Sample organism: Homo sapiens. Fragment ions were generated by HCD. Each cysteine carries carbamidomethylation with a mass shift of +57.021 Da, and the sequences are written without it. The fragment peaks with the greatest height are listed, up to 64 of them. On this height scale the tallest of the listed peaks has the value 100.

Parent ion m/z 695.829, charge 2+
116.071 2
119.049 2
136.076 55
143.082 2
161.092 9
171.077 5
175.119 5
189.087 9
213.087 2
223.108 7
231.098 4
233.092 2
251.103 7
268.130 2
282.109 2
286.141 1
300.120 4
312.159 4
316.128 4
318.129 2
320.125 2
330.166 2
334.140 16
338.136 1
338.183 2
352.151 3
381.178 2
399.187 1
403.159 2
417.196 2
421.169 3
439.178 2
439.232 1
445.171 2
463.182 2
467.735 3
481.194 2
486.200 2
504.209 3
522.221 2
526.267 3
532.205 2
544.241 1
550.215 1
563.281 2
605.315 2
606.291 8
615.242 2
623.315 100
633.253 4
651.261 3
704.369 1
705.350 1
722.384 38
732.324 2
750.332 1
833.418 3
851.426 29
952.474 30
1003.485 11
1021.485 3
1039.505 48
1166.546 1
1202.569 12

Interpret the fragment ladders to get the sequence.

Charge 2+ and m/z 695.829 put the neutral mass of the precursor at 1389.643 Da.

y fragments, read from the C-terminus, starting with one water and one proton (19.018):
y1 175.119: +156.101 = R
y2 338.183: +163.064 = Y
y3 439.232: +101.049 = T
y4 526.267: +87.035 = S
y5 623.315: +97.048 = P
y6 722.384: +99.069 = V
y7 851.426: +129.042 = E
y8 952.474: +101.048 = T
y9 1039.505: +87.031 = S
y10 1202.569: +163.064 = Y
What remains between the final y ion and the whole peptide (MH+)? 188.08 = a gap that could be G + M, or S + T

Take a proton (1.007) as the start and read the b series from the N-terminus:
b2 189.087: +188.080 = a gap that could be G + M, or S + T
b3 352.151: +163.064 = Y
b4 439.178: +87.027 = S

Reading, N- to C-terminus: <gap 188.080>YSTEVPSTYR (unresolved stretches are given as masses).

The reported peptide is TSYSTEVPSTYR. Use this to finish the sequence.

188.080 Da is TS, whose residues add up to 188.080.
The whole peptide comes to 1389.641 Da, against 1389.643 measured.

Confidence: 0.99
Peak labels: y5 (623.315); immonium Y (136.076); y9 (1039.505); y6 (722.384); y8 (952.474); y7 (851.426); b3-H2O (334.140); y10 (1202.569); a2 (161.092); b2 (189.087); y5-NH3 (606.291); int SY-CO (223.108); int SY (251.103); y1 (175.119); b2-H2O (171.077); int TEV-H2O (312.159); int STE-H2O (300.120); int TE (231.098); b3 (352.151); b4-H2O (421.169); y4 (526.267); b6-H2O (651.261); y7-H2O (833.418); y8-H2O++ (467.735); y2 (338.183); int TE-H2O (213.087); int TEV (330.166); int YSTE (481.194); int STE (318.129); int SY-H2O (233.092); b4 (439.178); b5-H2O (522.221); int SYS-H2O (320.125); int PST-H2O (268.130); int STEV (417.196); y3 (439.232); int SYS (338.136); b7-H2O (750.332); int PST (286.141); y6-H2O (704.369)